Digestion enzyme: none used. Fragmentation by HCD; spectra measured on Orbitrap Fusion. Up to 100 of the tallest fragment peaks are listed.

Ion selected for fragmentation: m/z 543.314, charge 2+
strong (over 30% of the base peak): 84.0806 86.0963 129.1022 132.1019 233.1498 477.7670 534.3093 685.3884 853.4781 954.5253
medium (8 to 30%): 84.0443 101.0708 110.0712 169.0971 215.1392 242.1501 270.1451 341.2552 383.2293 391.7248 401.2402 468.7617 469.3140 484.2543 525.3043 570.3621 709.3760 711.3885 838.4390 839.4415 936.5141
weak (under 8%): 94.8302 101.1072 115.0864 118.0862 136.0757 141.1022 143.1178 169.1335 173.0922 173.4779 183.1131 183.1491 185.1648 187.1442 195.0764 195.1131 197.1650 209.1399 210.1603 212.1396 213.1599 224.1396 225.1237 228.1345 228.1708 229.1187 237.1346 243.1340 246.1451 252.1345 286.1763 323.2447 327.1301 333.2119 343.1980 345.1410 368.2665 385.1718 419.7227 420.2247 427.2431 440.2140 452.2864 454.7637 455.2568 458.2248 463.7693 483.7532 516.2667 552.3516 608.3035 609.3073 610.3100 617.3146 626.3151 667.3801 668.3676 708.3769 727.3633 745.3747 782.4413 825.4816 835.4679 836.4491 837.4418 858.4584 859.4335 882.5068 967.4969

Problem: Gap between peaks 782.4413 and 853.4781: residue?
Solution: A gap of 71.0368 fits alanine (A), residue mass 71.0371.

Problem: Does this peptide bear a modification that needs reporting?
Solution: No modifications to list.

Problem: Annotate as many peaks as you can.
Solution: 84.0443 immonium Q-17; 84.0806 immonium K-17; 86.0963 immonium L/I; 101.0708 immonium Q; 101.1072 a1; 132.1019 y1; 141.1022 internal-PA-28; 169.0971 internal-PA; 173.0922 internal-AT; 185.1648 internal-VL-28; 210.1603 b2-18; 213.1599 internal-VL; 215.1392 y2-18; 228.1708 b2; 233.1498 y2; 242.1501 internal-LQ; 252.1345 internal-PAT-18; 270.1451 internal-PAT; 286.1763 y3-18; 323.2447 b3-18; 327.1301 internal-QTD-18; 341.2552 b3; 343.1980 b6^2; 345.1410 internal-QTD; 383.2293 y4-18; 385.1718 internal-TDPA; 391.7248 b7^2; 401.2402 y4; 427.2431 b8^2; 452.2864 b4-17; 458.2248 internal-LQTD; 468.7617 b9-18^2; 469.3140 b4; 477.7670 b9^2; 516.2667 y5; 534.3093 precursor-18^2; 552.3516 b5-18; 570.3621 b5; 617.3146 y6; 667.3801 b6-18; 668.3676 b6-17; 685.3884 b6; 727.3633 y7-18; 745.3747 y7; 782.4413 b7; 825.4816 a8; 835.4679 b8-18; 836.4491 b8-17; 853.4781 b8; 858.4584 y8; 936.5141 b9-18; 954.5253 b9

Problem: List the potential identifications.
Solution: KVLQTDPATL
Estimated confidence: 99%

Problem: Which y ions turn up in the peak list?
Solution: y1, y2, y4, y5, y6, y7 and y8.

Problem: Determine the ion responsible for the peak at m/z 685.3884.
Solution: m/z 685.3884 is b6: the first 6 residues (KVLQTD), charge 1+.

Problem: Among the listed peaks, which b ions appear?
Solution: b2, b3, b4, b5, b6, b7, b8 and b9.